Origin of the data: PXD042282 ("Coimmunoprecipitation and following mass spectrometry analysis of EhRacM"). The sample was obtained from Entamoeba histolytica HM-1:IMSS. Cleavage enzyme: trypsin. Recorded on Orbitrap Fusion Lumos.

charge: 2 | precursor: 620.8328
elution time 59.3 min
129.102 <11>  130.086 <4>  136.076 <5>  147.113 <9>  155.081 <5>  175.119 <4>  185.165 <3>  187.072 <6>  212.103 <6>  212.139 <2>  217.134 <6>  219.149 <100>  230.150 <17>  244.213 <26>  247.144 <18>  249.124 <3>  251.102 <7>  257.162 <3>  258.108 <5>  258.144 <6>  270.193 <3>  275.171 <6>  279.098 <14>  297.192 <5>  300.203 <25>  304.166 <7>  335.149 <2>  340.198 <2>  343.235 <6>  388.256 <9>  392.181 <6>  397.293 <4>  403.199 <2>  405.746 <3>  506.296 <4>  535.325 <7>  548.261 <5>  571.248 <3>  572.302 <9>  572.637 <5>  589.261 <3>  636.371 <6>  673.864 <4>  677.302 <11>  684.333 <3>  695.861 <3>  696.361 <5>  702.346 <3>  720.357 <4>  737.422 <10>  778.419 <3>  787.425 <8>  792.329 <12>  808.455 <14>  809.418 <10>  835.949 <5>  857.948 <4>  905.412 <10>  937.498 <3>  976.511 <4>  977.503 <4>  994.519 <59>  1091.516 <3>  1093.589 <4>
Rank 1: FVGEATTFLQK
Posterior probability: 99%
Competing matches: none
Modifications: none
Calculated mass: 1239.6499 Da
Precursor mass error: +0.9 ppm
Intensity explained: 52%
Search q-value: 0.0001
Observed mass: 1239.651 Da
Ion assignments:
129.102,y1-H2O
130.086,y1-NH3
147.113,y1
187.072,GE internal
219.149,a2
247.144,b2
249.124,TF internal
257.162,y2-H2O
258.108,GEA internal
258.144,y2-NH3
275.171,y2
304.166,b3
388.256,y3
535.325,y4
636.371,y5
737.422,y6
808.455,y7
937.498,y8
976.511,y9-H2O
994.519,y9
1093.589,y10